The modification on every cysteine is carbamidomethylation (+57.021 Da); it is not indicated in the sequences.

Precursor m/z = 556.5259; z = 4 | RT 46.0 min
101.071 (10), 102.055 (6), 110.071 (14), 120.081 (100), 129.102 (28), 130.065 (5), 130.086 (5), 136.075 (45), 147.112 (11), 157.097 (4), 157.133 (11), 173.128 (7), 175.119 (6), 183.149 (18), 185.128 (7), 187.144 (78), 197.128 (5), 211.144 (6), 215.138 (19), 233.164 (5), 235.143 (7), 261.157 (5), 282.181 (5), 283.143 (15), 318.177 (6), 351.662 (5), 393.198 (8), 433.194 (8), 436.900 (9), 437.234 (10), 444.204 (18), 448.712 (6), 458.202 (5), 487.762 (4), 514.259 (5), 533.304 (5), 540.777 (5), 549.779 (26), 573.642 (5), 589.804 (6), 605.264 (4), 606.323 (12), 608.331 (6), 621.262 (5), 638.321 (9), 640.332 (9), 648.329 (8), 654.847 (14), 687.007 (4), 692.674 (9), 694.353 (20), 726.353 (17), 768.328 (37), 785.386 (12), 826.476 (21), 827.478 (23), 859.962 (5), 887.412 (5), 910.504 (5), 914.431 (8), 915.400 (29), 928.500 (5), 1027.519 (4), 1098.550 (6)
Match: FYERGDFPIALEHDSKGNK 0.99
PTMs: none
Formula: C100H147N27O31
Precursor error: -0.5 ppm
Taxon: Homo sapiens
Neutral mass: 2222.074 Da
Fragment assignments:
mz,ion
102.055,immonium E
110.071,immonium H
120.081,immonium F
129.102,y1-H2O
130.086,y1-NH3
136.075,immonium Y
147.112,y1
157.133,int IA-CO
183.149,int PI-CO
185.128,int IA
211.144,int PI
261.157,y2
282.181,int PIA
283.143,a2
318.177,y3
393.198,y7++
436.900,y12+++
437.234,y12+++ isotope
448.712,y8-H2O++
458.202,b7++
514.259,y9++
533.304,y5
540.777,y10-H2O++
549.779,y10++
606.323,y11++
638.321,y17+++
648.329,y6
654.847,y12++
692.674,y18+++
768.328,b6
785.386,y7
914.431,y8
915.400,b7
1027.519,y9
1098.550,y10

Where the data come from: The origin of the sample is Homo sapiens. The sample: material: ejaculated spermatozoa. Digestion: trypsin. MS/MS fragmentation: HCD.